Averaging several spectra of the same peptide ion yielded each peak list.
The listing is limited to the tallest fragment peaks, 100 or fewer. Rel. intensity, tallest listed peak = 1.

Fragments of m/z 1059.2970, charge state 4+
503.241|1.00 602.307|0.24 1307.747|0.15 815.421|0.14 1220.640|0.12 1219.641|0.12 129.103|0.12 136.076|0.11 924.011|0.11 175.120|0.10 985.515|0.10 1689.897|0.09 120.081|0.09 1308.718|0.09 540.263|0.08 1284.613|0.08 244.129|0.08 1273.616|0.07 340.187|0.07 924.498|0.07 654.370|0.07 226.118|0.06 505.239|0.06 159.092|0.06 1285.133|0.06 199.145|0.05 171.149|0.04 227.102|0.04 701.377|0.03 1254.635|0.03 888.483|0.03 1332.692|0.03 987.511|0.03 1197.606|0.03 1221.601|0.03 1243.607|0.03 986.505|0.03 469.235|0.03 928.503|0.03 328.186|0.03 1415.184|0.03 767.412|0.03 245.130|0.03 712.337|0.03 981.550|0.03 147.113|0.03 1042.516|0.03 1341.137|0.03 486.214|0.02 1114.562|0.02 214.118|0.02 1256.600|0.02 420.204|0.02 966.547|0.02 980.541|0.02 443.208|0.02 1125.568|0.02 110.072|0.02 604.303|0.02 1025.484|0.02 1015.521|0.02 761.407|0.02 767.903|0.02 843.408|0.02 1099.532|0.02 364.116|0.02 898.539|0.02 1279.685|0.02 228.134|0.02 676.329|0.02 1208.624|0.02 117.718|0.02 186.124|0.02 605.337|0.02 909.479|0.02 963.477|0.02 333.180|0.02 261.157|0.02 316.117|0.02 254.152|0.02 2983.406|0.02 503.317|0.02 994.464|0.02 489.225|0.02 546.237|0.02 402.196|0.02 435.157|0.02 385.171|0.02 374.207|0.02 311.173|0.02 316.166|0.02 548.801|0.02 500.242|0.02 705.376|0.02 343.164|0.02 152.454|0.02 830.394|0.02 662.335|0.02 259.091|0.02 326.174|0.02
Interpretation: VVELEKPHYIVPEIEAIATDM(ox)LIQ(deam)LEEEGLNVVPC(cam)AR (high, 99%)
Modifications: oxidation on M21, deamidation on Q24 and carbamidomethylation on C35
Formula: C188H305N45O61S2
Monoisotopic mass: 4233.1589 Da
Bonds covered: 17 of 36
Protein's organism: Escherichia coli
Stretches of unproven order: L4-V11, P12-E13, I14-E15, A18-M21, L22-E26, P34-A36
Assignments: 175.120 y1 +R | 503.241 y4 +PC(cam)A | 602.307 y5 +V | 701.377 y6 +V | 815.421 y7 +N | 928.503 y8 +L | 985.515 y9 +G | 1114.562 y10 +E | 1243.607 y11 +E | 199.145 b2 +VV | 328.186 b3 +E | 1307.747 b11 | 654.370 b11++ | 767.412 b13++ +PE | 888.483 b15++ +IE | 924.011 b16++ +A | 980.541 b17++ +I | 1197.606 b21++ | 486.214 y4-NH3 | 1221.601 y22-NH3++ | 171.149 a2 | 186.124 int NV-CO | 214.118 int NV | 227.102 int PE | 228.134 int LN | 259.091 int EE | 316.117 int EEG | 326.174 int VPE | 340.187 int PEI | 364.116 int TDM(ox) | 374.207 int M(ox)LI | 435.157 int ATDM(ox) | 443.208 int EIEA | 469.235 int PEIE | 540.263 int PEIEA | 110.072 immonium H | 136.076 immonium Y | 767.903 b13++ isotope | 924.498 b16++ isotope | 986.505 y9 isotope | 987.511 y9 2nd isotope

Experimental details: The sample material stems from Escherichia coli. Ions fragmented via HCD.